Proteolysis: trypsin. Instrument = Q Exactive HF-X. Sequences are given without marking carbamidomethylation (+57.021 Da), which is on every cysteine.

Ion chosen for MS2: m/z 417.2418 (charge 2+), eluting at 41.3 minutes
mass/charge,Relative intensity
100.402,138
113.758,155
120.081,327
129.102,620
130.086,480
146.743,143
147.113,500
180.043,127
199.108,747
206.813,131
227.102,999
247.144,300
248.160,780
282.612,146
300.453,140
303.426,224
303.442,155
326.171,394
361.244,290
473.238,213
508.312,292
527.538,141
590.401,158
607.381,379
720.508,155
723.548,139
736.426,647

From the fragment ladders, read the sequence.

The precursor m/z of 417.2418 at charge 2+ translates to a neutral mass of 832.469 Da.

Starting from water plus a proton (19.018), the y series reads from the C-terminus:
y1 147.113: +128.095 = K
y2 248.160: +101.047 = T
y3 361.244: +113.084 = L/I
y4 508.312: +147.068 = F
y5 607.381: +99.069 = V
y6 736.426: +129.045 = E
Spacing between the final y ion and MH+: 97.05 = P

b series (read from the N-terminus; start 1.007, a proton):
b2 227.102: +226.095 = a gap that fits E + P (order open)
b3 326.171: +99.069 = V
b4 473.238: +147.067 = F
MH+ less water exceeds the last b ion by 342.23, corresponding to an unresolved gap

Matched peptide: PEVFLTK. Calculated mass: 832.469 Da. These steps cannot tell L from I.

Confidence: 0.99
What each peak is: y1 = 147.11 | y2 = 248.16 | y3 = 361.24 | y4 = 508.31 | y5 = 607.38 | y6 = 736.43 | b2 = 227.10 | b3 = 326.17 | b4 = 473.24 | y1-H2O = 129.10 | y1-NH3 = 130.09 | a2 = 199.11 | internal VF = 247.14 | Imm-F = 120.08